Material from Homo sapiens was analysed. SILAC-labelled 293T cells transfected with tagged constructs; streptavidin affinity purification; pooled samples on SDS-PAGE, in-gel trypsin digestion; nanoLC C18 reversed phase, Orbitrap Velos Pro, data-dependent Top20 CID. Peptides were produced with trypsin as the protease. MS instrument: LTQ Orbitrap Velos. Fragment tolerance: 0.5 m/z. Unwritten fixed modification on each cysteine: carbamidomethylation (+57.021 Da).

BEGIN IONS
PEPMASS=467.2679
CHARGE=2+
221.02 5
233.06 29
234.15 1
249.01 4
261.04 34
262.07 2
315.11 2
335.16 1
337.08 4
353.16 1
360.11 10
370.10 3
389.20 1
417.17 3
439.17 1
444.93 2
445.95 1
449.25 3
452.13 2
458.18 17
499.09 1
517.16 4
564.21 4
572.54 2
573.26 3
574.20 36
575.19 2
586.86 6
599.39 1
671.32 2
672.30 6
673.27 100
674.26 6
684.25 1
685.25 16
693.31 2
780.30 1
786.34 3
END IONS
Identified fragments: {"y3 +TNK(+8)": 370.10, "y4 +F": 517.16, "y5 +G": 574.20, "y6 +V": 673.27, "y6 2+": 337.08, "y7 +L": 786.34, "b2 +FL": 261.04, "b3 +V": 360.11, "b4 +G": 417.17, "b5 +F": 564.21, "a2": 233.06, "precursor-H2O 2+": 458.18, "y5 isotope": 575.19, "y6 isotope": 674.26}
Best match: FLVGFTNK(+8)
Posterior probability: 0.99
Could also be: -
Modified residues: a heavy SILAC label on K8
Elemental formula: C39[13C]6H68N8[15N]2O11
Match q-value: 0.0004
Stretches of unproven order: T6-K8